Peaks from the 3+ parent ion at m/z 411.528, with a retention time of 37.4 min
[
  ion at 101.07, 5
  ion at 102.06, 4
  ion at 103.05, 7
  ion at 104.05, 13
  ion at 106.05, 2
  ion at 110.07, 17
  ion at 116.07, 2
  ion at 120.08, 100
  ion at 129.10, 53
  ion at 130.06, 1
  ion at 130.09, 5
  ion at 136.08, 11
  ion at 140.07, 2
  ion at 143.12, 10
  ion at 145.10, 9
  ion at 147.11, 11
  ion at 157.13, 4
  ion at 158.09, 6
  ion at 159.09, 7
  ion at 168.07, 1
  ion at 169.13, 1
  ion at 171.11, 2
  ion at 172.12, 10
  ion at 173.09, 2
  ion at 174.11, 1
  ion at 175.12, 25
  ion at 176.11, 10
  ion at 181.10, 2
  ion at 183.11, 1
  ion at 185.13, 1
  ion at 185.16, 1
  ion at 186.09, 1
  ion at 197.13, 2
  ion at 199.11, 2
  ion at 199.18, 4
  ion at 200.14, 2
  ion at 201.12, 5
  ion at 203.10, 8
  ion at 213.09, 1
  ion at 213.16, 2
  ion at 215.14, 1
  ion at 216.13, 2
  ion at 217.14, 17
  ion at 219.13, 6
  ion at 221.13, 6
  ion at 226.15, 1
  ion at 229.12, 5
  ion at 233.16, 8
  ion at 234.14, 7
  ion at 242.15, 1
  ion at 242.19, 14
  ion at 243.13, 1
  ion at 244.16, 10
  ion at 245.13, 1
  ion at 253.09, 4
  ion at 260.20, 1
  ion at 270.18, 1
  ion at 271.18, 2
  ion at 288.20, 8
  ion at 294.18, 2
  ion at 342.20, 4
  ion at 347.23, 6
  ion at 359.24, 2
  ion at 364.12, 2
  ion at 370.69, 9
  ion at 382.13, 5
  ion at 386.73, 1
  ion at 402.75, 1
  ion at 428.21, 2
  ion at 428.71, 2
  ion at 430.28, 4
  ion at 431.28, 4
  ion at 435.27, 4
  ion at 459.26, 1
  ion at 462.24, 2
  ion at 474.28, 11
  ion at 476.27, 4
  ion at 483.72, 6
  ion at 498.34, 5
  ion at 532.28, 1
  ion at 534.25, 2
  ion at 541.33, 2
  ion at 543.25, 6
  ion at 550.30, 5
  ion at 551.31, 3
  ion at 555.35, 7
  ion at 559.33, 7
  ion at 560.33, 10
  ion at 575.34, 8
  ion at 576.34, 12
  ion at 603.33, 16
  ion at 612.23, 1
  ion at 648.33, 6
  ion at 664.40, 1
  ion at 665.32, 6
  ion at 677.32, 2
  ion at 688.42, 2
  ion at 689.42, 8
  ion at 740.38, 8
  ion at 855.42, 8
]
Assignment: FTEDHEWLR
P(correct): 0.99
Modified residues: none
Elemental formula: C56H77N15O17
Theoretical neutral mass: 1231.5622 Da
Explained intensity: 38%
Bond coverage: 7 of 8
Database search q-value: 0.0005
Measured neutral mass: 1231.562 Da
Fragment annotation: 102.06 immonium E | 110.07 immonium H | 120.08 immonium F | 158.09 y1-NH3 | 159.09 immonium W | 175.12 y1 | 221.13 a2 | 271.18 y2-NH3 | 288.20 y2 | 364.12 int. EDH-H2O | 370.69 y5++ | 382.13 int. EDH | 428.21 y6++ | 428.71 y6++ isotope | 474.28 y3 | 483.72 y7-H2O++ | 534.25 y8-H2O++ | 543.25 y8++ | 603.33 y4 | 740.38 y5 | 855.42 y6

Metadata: Peptides were produced with trypsin as the protease. The spectra come from Q Exactive, and fragmentation was by HCD.